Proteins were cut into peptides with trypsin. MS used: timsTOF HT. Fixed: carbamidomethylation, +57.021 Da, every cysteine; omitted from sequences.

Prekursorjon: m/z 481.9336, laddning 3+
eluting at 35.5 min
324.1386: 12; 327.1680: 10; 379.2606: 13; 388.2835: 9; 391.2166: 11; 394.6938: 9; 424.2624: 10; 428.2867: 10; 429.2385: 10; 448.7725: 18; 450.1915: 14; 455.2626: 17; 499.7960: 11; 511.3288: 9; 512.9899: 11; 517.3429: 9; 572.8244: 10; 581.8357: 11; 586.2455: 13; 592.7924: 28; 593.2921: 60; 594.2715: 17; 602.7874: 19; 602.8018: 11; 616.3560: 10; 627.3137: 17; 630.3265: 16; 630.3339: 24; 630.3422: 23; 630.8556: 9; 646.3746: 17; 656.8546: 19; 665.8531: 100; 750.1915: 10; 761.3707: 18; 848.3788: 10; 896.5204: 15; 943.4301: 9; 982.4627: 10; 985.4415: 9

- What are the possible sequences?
  IADFTHLEEIKK, 99%

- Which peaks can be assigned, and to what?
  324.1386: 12 unassigned; 327.1680: 10 unassigned; 379.2606: 13 unassigned; 388.2835: 9 unassigned; 391.2166: 11 unassigned; 394.6938: 9 unassigned; 424.2624: 10 unassigned; 428.2867: 10 unassigned; 429.2385: 10 unassigned; 448.7725: 18 y7++; 450.1915: 14 unassigned; 455.2626: 17 unassigned; 499.7960: 11 unassigned; 511.3288: 9 unassigned; 512.9899: 11 unassigned; 517.3429: 9 y4+; 572.8244: 10 y9++; 581.8357: 11 unassigned; 586.2455: 13 unassigned; 592.7924: 28 unassigned; 593.2921: 60 unassigned; 594.2715: 17 unassigned; 602.7874: 19 unassigned; 602.8018: 11 unassigned; 616.3560: 10 unassigned; 627.3137: 17 unassigned; 630.3265: 16 unassigned; 630.3339: 24 y10++; 630.3422: 23 unassigned; 630.8556: 9 unassigned; 646.3746: 17 y5+; 656.8546: 19 y11-H2O++; 665.8531: 100 y11++; 750.1915: 10 unassigned; 761.3707: 18 unassigned; 848.3788: 10 unassigned; 896.5204: 15 y7+; 943.4301: 9 unassigned; 982.4627: 10 unassigned; 985.4415: 9 unassigned